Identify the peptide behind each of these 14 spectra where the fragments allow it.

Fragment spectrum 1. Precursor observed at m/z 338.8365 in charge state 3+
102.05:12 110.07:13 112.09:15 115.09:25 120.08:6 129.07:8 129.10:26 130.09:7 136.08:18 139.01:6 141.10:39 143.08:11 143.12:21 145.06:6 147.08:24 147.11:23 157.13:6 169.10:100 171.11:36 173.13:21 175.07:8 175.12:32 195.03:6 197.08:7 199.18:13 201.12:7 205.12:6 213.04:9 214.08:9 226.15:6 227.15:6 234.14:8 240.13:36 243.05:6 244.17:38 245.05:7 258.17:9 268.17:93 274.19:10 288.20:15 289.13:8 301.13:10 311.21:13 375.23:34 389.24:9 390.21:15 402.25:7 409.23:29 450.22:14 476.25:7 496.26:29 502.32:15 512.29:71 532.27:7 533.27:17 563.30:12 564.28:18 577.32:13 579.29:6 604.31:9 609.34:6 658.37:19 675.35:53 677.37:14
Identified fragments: 175.12: y1, 409.23: y3, 205.12: y3^2+, 496.26: y4, 609.34: y5, 175.07: b2, 214.08: b3-H2O, 147.08: a2, 110.07: imm(H), 112.09: imm(R-NH3)
Proposed peptide: SSGSSLSPHR (prob. 90%)

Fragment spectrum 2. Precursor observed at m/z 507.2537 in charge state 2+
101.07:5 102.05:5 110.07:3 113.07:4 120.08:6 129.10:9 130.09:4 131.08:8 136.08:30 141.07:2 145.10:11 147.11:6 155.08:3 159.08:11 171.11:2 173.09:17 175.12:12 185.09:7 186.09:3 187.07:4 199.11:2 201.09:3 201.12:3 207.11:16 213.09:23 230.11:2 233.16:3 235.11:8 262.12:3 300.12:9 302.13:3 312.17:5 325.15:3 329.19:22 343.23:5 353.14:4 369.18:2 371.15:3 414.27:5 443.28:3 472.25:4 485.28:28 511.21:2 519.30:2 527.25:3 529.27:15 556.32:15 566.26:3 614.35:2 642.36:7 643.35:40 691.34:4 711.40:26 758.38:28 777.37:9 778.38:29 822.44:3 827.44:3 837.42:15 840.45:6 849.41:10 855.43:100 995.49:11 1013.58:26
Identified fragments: 175.12: y1, 329.19: y3, 556.32: y5, 643.35: y6, 758.38: y7, 855.43: y8, 159.08: b2, 371.15: b4, 312.17: y3-NH3, 837.42: y8-H2O, 141.07: b2-H2O, 353.14: b4-H2O, 131.08: a2, 300.12: int. PDS, 527.25: int. PDSLN
Proposed peptide: GTPDSLNPGR (prob. 55%); GTDPSLNPGR (prob. 20%); anything else (prob. 25%)
These differ by one swap of neighbours.

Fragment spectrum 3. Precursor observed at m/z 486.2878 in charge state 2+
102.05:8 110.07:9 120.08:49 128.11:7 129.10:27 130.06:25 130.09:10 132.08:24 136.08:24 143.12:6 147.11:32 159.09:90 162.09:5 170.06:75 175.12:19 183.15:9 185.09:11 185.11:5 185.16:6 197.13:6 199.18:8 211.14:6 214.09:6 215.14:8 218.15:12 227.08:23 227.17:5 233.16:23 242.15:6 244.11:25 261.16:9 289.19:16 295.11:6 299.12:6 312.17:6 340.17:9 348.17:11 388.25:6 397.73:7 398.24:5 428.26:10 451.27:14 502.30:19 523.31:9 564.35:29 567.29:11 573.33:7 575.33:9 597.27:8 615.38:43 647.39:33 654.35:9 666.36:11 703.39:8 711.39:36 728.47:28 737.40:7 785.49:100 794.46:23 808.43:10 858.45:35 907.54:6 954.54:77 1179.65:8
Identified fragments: 147.11: y1, 218.15: y2, 289.19: y3, 388.25: y4, 502.30: y5, 615.38: y6, 728.47: y7, 785.49: y8, 244.11: b2, 129.10: y1-H2O, 130.09: y1-NH3, 567.29: b5-NH3, 666.36: b6-NH3, 737.40: b7-NH3, 808.43: b8-NH3, 242.15: int. VAA, 398.24: int. GLLN, 159.09: imm(W)
Proposed peptide: WGLLNVAAK (prob. 99%)

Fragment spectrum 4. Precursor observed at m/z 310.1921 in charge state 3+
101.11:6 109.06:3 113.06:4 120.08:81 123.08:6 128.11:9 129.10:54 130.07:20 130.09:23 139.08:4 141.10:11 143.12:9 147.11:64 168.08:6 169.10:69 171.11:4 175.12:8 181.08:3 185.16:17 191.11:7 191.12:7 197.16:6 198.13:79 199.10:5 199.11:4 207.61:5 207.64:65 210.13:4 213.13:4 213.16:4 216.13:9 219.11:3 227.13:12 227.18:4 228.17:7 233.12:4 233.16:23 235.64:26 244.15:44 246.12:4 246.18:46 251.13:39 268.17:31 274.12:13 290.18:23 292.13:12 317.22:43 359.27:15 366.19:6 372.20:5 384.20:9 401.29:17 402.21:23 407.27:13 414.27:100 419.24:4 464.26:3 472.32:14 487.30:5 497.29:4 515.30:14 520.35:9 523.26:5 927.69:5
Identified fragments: 147.11: y1, 246.18: y2, 317.22: y3, 414.27: y4, 207.64: y4^2+, 216.13: b2, 402.21: b3, 515.30: b4, 129.10: y1-H2O, 130.09: y1-NH3, 228.17: y2-H2O, 199.11: b2-NH3, 384.20: b3-H2O, 497.29: b4-H2O, 101.11: a1, 487.30: a4, 141.10: int. PA-CO, 143.12: int. AV-CO, 169.10: int. PA, 171.11: int. AV, 246.12: int. SW-CO, 268.17: int. PAV, 274.12: int. SW
Proposed peptide: KSWIPAVK (prob. 99%)

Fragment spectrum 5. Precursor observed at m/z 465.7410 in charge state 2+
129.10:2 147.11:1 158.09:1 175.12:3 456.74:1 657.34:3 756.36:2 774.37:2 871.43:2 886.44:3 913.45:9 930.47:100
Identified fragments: 175.12: y1, 774.37: y8, 756.36: b8, 158.09: y1-NH3, 456.74: precursor-H2O^2+, 930.47: precursor
Proposed peptide: RGETPGSAR (prob. 90%)

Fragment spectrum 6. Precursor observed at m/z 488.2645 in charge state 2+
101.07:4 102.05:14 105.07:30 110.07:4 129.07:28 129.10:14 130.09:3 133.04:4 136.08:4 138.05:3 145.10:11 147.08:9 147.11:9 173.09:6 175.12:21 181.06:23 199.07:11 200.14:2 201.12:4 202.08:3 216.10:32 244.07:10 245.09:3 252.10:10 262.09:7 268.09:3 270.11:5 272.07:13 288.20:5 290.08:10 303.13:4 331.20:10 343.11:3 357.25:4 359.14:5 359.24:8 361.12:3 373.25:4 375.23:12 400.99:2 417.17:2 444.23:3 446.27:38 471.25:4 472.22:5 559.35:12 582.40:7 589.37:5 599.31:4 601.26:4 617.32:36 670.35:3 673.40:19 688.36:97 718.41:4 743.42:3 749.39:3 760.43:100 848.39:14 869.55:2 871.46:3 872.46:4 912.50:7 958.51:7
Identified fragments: 175.12: y1, 288.20: y2, 375.23: y3, 446.27: y4, 559.35: y5, 673.40: y6, 760.43: y7, 216.10: b2, 303.13: b3, 417.17: b4, 871.46: y8-NH3, 199.07: b2-NH3, 101.07: imm(Q)
Proposed peptide: SQSNIASIR (prob. 99%)

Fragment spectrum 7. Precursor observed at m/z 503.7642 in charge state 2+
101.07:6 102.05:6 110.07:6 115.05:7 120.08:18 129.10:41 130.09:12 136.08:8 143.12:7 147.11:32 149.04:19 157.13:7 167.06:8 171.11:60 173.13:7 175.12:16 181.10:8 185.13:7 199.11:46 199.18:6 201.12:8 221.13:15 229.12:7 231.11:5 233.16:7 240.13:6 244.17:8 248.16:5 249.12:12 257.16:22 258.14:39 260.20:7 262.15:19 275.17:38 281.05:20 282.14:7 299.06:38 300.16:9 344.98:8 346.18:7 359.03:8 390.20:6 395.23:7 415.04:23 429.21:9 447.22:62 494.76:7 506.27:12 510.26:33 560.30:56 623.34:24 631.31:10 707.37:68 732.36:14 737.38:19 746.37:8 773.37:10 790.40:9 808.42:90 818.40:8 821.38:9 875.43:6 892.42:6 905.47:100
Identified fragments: 147.11: y1, 275.17: y2, 390.20: y3, 707.37: y6, 808.42: y7, 905.47: y8, 199.11: b2, 300.16: b3, 447.22: b4, 560.30: b5, 732.36: b7, 129.10: y1-H2O, 130.09: y1-NH3, 257.16: y2-H2O, 258.14: y2-NH3, 790.40: y7-H2O, 181.10: b2-H2O, 282.14: b3-H2O, 429.21: b4-H2O, 171.11: a2, 494.76: precursor-H2O^2+, 221.13: int. TF-CO, 231.11: int. TF-H2O, 249.12: int. TF, 346.18: int. PTF, 631.31: int. PTFIGD, 101.07: imm(Q), 120.08: imm(F)
Proposed peptide: TPTFIGDQK (prob. 99%)

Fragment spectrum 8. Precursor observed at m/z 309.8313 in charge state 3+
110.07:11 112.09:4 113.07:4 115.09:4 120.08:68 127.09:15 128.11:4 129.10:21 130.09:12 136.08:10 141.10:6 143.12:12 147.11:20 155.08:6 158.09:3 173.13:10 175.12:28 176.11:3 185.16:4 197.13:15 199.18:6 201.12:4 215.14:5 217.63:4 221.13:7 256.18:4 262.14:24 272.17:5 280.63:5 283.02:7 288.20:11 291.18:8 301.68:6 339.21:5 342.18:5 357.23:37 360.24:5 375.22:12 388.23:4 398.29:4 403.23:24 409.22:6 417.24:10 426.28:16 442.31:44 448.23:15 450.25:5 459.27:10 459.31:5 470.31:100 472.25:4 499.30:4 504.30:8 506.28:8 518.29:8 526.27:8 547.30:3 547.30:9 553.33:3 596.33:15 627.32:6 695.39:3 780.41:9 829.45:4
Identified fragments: 175.12: y1, 388.23: y4, 459.27: y5, 596.33: y6, 342.18: y7^2+, 780.41: y8, 158.09: y1-NH3, 110.07: imm(H), 112.09: imm(R-NH3), 120.08: imm(F)
Proposed peptide: FPSHAAAAR (prob. 99%)

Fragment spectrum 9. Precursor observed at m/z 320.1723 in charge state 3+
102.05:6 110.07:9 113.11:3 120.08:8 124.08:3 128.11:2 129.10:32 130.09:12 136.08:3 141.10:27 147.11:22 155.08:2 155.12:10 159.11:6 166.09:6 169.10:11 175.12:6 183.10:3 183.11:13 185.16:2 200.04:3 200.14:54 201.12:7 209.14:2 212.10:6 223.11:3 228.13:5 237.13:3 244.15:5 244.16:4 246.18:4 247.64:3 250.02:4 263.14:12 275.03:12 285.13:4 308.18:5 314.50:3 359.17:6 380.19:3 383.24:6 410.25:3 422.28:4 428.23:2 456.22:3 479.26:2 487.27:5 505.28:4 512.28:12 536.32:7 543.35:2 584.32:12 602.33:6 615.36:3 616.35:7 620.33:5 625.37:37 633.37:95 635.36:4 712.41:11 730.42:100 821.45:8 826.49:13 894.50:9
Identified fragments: 147.11: y1, 246.18: y2, 383.24: y3, 512.28: y4, 625.37: y5, 129.10: y1-H2O, 130.09: y1-NH3, 247.64: y4-H2O^2+, 314.50: precursor-NH3^3+, 102.05: imm(E), 110.07: imm(H)
Proposed peptide: M[Oxidation]SVLEHVK (prob. 99%)

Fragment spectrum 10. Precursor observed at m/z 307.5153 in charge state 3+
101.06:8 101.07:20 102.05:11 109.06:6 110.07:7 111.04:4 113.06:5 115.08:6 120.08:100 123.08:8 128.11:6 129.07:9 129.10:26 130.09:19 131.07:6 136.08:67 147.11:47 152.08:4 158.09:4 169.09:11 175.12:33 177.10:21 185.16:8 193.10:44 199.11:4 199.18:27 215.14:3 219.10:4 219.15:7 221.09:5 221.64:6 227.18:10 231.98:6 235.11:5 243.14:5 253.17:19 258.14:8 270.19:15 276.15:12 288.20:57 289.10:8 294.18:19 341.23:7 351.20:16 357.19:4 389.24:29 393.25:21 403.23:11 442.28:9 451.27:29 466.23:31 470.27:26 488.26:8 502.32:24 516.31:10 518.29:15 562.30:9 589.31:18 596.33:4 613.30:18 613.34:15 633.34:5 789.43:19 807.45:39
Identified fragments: 175.12: y1, 288.20: y2, 451.27: y3, 807.45: y6, 270.19: b2, 341.23: b3, 470.27: b4, 633.34: b5, 158.09: y1-NH3, 562.30: y4-H2O, 789.43: y6-H2O, 253.17: b2-NH3, 442.28: a4, 357.19: int. RAE, 102.05: imm(E), 136.08: imm(Y)
Proposed peptide: LRAEYLR (prob. 99%)

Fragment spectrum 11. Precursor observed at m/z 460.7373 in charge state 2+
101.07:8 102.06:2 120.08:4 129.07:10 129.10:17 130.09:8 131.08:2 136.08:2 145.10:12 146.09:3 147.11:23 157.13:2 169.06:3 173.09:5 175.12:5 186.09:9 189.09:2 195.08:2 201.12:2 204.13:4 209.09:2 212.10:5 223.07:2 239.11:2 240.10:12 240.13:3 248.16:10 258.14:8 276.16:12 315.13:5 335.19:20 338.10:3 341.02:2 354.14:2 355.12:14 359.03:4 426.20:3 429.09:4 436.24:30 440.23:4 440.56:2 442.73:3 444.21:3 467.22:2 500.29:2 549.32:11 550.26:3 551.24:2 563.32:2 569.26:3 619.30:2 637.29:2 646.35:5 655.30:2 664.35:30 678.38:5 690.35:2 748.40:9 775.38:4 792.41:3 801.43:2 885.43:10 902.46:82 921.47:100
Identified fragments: 147.11: y1, 248.16: y2, 335.19: y3, 436.24: y4, 549.32: y5, 664.35: y6, 792.41: y7, 129.10: y1-H2O, 130.09: y1-NH3, 646.35: y6-H2O, 775.38: y7-NH3, 239.11: b2-H2O, 240.10: b2-NH3, 354.14: b3-H2O, 355.12: b3-NH3, 467.22: b4-H2O, 569.26: b5-NH3, 655.30: b6-H2O, 101.07: a1
Proposed peptide: QQDLTSTK (prob. 99%)

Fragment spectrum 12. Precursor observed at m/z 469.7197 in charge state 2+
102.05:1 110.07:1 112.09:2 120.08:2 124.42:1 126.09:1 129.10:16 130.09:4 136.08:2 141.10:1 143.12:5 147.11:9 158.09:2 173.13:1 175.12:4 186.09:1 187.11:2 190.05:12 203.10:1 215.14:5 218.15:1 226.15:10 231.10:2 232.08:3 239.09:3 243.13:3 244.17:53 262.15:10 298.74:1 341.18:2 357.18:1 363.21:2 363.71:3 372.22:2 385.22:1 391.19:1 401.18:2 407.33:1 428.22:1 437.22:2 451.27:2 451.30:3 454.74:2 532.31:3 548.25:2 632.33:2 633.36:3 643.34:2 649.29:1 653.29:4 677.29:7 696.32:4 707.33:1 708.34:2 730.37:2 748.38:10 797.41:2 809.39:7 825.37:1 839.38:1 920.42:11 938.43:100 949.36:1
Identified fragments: 175.12: y1, 262.15: y2, 391.19: y3, 653.29: y5, 809.39: y6, 401.18: b3, 548.25: b4, 677.29: b5, 158.09: y1-NH3, 102.05: a1, 649.29: a5, 938.43: precursor, 112.09: imm(R-NH3), 120.08: imm(F)
Proposed peptide: ERDFESR (prob. 90%)

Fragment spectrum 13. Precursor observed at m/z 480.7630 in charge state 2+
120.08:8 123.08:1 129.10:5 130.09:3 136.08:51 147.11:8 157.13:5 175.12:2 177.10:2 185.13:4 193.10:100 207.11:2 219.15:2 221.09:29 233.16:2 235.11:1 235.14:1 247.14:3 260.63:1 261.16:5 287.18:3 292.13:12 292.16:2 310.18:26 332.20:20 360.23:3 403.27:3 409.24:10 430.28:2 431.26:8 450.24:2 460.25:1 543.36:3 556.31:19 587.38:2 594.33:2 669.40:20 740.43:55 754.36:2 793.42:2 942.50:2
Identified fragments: 147.11: y1, 310.18: y2, 409.24: y3, 556.31: y4, 669.40: y5, 740.43: y6, 221.09: b2, 292.13: b3, 129.10: y1-H2O, 130.09: y1-NH3, 292.16: y2-H2O, 193.10: a2, 157.13: int. AL-CO, 185.13: int. AL, 207.11: int. YA-CO, 219.15: int. FV-CO, 233.16: int. LF-CO, 235.11: int. YA, 247.14: int. FV, 261.16: int. LF, 332.20: int. ALF, 360.23: int. LFV, 431.26: int. ALFV, 120.08: imm(F), 136.08: imm(Y)
Proposed peptide: GYALFVYK (prob. 95%); GYAIFVYK (prob. 5%)
Leucine and isoleucine cannot be told apart here.

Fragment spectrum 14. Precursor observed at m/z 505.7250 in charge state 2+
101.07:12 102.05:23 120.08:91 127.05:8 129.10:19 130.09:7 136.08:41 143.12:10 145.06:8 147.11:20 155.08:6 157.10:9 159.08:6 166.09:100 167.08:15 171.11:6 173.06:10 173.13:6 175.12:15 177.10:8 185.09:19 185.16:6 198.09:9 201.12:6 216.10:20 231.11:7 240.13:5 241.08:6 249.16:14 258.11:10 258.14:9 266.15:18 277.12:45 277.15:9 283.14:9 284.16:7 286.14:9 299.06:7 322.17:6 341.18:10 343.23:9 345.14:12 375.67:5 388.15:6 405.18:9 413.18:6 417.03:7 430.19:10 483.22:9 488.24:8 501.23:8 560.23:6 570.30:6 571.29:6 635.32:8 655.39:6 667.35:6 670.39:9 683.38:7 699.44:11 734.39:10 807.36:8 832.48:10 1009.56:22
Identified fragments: 166.09: y1, 173.06: b2, 286.14: b3, 430.19: b5, 501.23: b6, 277.12: y2-H2O, 405.18: y3-H2O, 483.22: b6-H2O, 145.06: a2, 258.14: a3, 198.09: int. GSA-H2O, 216.10: int. GSA, 345.14: int. SQE, 101.07: imm(Q), 102.05: imm(E), 120.08: imm(F)
Proposed peptide: GDIGSASQEF (prob. 99%)

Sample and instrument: Organism of origin: Nicotiana benthamiana. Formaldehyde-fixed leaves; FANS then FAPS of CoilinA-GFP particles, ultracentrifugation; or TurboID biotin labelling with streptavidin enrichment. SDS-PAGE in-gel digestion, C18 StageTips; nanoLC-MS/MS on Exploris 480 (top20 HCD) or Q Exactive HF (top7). The peptides come from proteins digested with trypsin. Multiply charged fragments may be listed at their singly charged m/z, since the data were charge-deconvoluted.